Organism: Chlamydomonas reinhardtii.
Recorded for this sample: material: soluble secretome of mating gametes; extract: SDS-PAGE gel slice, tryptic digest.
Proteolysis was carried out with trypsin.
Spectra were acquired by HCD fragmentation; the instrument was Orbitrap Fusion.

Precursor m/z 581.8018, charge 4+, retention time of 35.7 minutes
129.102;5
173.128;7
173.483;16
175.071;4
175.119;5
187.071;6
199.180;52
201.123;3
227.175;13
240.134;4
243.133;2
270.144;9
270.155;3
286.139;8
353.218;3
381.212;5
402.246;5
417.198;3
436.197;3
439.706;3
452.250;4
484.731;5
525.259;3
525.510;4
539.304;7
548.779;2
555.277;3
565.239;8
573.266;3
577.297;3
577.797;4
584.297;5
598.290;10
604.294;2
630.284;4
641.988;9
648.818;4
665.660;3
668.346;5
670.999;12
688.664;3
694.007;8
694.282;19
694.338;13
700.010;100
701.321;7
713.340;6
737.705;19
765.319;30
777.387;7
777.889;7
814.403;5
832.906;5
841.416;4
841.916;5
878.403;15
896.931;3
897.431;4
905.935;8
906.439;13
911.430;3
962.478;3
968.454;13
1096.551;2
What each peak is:
175.119 → y_1
402.246 → y_3
539.304 → y_4
270.155 → y_4 2+
668.346 → y_5
911.430 → y_7
968.454 → y_8
484.731 → y_8 2+
1096.551 → y_9
548.779 → y_9 2+
584.297 → y_10 2+
648.818 → y_11 2+
713.340 → y_12 2+
777.387 → y_13 2+
841.416 → y_14 2+
905.935 → y_15 2+
604.294 → y_15 3+
962.478 → y_16 2+
641.988 → y_16 3+
670.999 → y_17 3+
700.010 → y_18 3+
525.259 → y_18 4+
737.705 → y_19 3+
227.175 → b_2
832.906 → y_14-NH3 2+
896.931 → y_15-H2O 2+
897.431 → y_15-NH3 2+
199.180 → a_2
577.297 → precursor-H2O 4+
173.128 → int IS-CO
175.071 → int SS
201.123 → int IS
243.133 → int IE
417.198 → int SSIE
525.510 → y_18 4+ M+1
777.889 → y_13 2+ M+1
841.916 → y_14 2+ M+1
906.439 → y_15 2+ M+1
Best candidate: IISSIEQKEEAKGNEEHVQR [99%]
Intensity explained: 64%; Bonds covered: 17 of 19; Source protein: 14-3-3-like protein (P52908); Residues: 65-84; Observed mass: 2323.178 Da
Apparently also in the isolation window: EGVLAEENM(ox)R, charge 2, m/z 582.27; its peaks: b_2 187.071, b_3 286.139, y_3 436.197, y_4 565.239, y_5 694.282, y_6 765.319, y_7 878.403